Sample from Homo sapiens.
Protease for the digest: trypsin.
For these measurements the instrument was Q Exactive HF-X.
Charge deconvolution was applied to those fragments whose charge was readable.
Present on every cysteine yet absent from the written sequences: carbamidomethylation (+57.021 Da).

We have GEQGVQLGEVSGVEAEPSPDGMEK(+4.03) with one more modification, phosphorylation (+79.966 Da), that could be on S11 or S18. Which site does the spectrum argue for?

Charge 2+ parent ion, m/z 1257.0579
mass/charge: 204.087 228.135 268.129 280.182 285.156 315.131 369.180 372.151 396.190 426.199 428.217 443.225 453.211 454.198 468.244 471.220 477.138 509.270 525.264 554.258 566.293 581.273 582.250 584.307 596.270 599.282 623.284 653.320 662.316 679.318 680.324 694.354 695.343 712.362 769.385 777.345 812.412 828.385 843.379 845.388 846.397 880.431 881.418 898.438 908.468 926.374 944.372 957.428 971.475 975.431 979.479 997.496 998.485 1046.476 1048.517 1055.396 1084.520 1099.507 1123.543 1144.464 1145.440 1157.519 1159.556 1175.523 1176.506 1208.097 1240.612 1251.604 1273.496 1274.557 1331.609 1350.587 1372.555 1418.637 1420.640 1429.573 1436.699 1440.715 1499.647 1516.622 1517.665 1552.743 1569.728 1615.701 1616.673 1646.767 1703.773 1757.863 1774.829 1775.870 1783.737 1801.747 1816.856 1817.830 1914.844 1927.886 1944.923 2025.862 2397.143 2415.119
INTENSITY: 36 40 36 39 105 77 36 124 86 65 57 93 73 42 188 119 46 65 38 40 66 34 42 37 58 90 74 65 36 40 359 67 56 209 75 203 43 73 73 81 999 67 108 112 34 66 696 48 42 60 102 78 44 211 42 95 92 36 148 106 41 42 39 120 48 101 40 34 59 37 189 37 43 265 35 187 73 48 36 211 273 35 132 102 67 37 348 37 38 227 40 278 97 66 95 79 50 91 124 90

The modified residue is S18: GEQGVQLGEVSGVEAEPS(+79.97)PDGMEK(+4.03). With the modification on S18 there is a fit to y8 at 944.372, y13 at 1429.573 and b16 at 1569.728; with it on S11 there is not.

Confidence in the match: 99%
Peaks accounted for: y8-H3PO4 (846.397); y8 (944.372); y6 (680.324); y17-H3PO4 (1703.773); y17 (1801.747); y14-H3PO4 (1418.637); y14 (1516.622); y10-H3PO4 (1046.476); b7 (712.362); y13-H3PO4 (1331.609); y4 (468.244); y13 (1429.573); b12-H2O (1123.543); b16 (1569.728); b4 (372.151); y11-H3PO4 (1175.523); b5 (471.220); b9 (898.438); y10 (1144.464); QGV internal (285.156); b10-H2O (979.479); y15 (1615.701); y18-H3PO4 (1816.856); y18 (1914.844); y9-H2O (1055.396); a5 (443.225); b11 (1084.520); y19-NH3 (2025.862); b6 (599.282); b10 (997.496); b3 (315.131); b8 (769.385); b5-H2O (453.211); b9-H2O (880.431); b7-H2O (694.354); y8-H2O (926.374); y9-H3PO4 (975.431); y11 (1273.496); QLGE internal (428.217); b7-NH3 (695.343); y19-H3PO4 (1944.923); b15 (1440.715); PS(+79.97)PD internal (477.138); y12 (1372.555); b6-NH3 (582.250); b5-NH3 (454.198); VQ internal (228.135); y17-H2O (1783.737); b13 (1240.612); y2 (280.182); y16-H3PO4 (1646.767); y6-H2O (662.316); b16-NH3 (1552.743); b6-H2O (581.273)